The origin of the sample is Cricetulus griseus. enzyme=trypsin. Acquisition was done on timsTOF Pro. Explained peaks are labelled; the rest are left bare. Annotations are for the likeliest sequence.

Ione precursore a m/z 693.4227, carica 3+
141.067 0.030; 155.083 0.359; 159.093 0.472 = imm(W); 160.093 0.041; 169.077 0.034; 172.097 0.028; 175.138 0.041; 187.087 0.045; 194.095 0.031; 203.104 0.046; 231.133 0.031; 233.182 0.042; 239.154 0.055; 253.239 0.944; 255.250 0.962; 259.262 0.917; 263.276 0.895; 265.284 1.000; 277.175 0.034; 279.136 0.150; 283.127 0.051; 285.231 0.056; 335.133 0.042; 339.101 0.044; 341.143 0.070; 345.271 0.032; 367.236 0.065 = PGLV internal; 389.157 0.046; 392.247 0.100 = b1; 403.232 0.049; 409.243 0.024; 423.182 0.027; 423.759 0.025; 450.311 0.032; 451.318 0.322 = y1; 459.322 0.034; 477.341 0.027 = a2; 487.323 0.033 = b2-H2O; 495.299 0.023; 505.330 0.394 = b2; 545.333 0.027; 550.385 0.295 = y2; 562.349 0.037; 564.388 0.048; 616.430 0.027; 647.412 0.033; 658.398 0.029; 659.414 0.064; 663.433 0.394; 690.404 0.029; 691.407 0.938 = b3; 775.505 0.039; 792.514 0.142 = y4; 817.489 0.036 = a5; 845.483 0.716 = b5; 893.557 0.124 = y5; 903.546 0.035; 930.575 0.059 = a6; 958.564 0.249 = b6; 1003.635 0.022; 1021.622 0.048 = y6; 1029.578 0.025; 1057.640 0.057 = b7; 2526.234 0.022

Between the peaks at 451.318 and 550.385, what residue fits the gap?
It works out to 99.067, which fits valine (V) (residue mass 99.068).

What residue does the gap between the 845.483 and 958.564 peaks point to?
Gap 113.081: leucine or isoleucine (L/I), residue mass 113.084.

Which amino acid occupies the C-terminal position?
K = lysine.

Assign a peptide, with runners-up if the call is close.
  [+304.2071]-SLWPGLVQTELVK[+304.2071]	0.99

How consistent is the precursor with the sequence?
A theoretical m/z of 693.4217 puts the error at +1.4 ppm.

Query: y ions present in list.
y1, y2, y4, y5 and y6.

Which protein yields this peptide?
Dehydrogenase/reductase 1 (Dhrs1, G3HDD0), residues 190 to 202.